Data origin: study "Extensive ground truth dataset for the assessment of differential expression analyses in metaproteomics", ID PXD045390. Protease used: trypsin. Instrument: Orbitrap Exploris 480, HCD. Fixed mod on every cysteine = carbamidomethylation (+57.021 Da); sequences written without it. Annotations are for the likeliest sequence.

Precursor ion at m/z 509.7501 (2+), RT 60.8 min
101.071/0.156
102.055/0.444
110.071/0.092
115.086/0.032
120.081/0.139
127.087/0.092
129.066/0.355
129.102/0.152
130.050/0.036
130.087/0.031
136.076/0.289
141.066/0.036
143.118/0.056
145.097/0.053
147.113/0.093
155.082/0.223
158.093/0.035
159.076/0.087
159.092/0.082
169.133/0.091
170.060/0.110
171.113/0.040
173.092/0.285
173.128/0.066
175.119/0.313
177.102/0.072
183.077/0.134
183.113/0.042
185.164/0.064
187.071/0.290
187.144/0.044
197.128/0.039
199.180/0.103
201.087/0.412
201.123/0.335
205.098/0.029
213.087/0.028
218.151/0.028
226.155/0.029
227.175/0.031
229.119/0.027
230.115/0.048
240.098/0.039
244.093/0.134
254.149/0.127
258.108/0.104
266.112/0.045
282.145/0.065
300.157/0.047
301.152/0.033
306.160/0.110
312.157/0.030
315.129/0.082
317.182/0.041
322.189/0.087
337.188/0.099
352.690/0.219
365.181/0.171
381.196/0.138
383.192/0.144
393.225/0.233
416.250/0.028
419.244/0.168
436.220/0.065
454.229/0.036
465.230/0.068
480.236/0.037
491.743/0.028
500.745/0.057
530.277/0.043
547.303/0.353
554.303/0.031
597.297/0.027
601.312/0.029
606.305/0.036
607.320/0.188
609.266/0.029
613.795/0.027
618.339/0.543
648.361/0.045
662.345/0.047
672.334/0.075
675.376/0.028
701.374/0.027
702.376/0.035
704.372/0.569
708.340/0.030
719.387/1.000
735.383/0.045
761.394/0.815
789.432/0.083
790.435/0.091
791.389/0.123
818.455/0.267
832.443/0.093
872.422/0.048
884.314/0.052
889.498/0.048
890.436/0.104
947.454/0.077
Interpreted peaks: y1 +R 175.119, y2 +F 322.189, y3 +A 393.225, y5 +VD 607.320, y6 +P 704.372, y6 2+ 352.690, y7 +G 761.394, y7 2+ 381.196, y8 +E 890.436, y9 +G 947.454, b2 +AG 129.066, b3 +E 258.108, b4 +G 315.129, y1-NH3 158.093, y8-H2O 872.422, y9-H2O 2+ 465.230, b3-H2O 240.098, a2 101.071, a3 230.115, parent-H2O 2+ 500.745, int(GEG) 244.093, int(GPV) 254.149, int(PVD) 312.157, int(EGPV) 383.192, immonium E 102.055, immonium F 120.081
What it could be:
* AGEGPVDAFR, very strong
Mods: none; Elemental formula: C44H67N13O15; Calculated mass: 1017.4880 Da; Share of listed intensity explained: 38%; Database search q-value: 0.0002; Neutral mass: 1017.486 Da; Residues whose order the peaks leave open: V6-D7
Probable co-eluting peptide: EAVTAQLMR (2+), giving b2 201.087, b3 300.157, y2 306.160, y3 419.244, y4 547.303, y5 618.339, y6 719.387, y7 818.455, y8 889.498